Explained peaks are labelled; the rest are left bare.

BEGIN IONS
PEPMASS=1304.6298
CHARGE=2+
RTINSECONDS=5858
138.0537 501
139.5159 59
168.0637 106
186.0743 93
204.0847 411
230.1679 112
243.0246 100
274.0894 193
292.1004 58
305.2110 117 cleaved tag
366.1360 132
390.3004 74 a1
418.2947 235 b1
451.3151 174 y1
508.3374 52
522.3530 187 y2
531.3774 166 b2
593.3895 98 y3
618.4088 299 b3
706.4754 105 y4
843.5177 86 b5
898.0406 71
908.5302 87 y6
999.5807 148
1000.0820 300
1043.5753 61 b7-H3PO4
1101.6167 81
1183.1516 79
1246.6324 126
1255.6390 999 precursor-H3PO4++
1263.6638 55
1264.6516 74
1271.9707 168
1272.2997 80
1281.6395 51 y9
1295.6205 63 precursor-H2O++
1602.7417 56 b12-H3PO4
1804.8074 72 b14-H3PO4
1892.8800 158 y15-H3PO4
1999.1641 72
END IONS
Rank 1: (+304.21)-LLSPQMS(+79.97)GEEEDSDLAAK(+304.21)
Est. probability: 99%
PTMs: a TMTpro tag on the N-terminus, phosphorylation on S7 and a TMTpro tag on K18
Molecular formula: C95[13C]14H181N22[15N]4O42PS
Mass error: -7.1 ppm
Intensity explained: 50%
Backbone bonds with an ion: 10 of 17
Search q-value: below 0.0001
Protein: Huntingtin (HTT, P42858)
Residues: 1868-1885
Species: Homo sapiens
Precursor neutral mass: 2607.245 Da
Residues the ladder does not order: P4-Q5, M6-E9, E10-D12, S13-D14

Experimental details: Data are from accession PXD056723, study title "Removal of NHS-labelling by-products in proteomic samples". Species listed for the study: Homo sapiens and Bos taurus. Conditions of this sample: strain: Expi293; material: cell line tryptic peptides; treatment: pooled quench conditions; extract: phosphopeptide enriched (Zr IMAC); pooled channels: Tris, hydroxylamine, methylamine quench. The protein sample was treated with trypsin for digestion. Instrument: Orbitrap Ascend; fragmentation: HCD.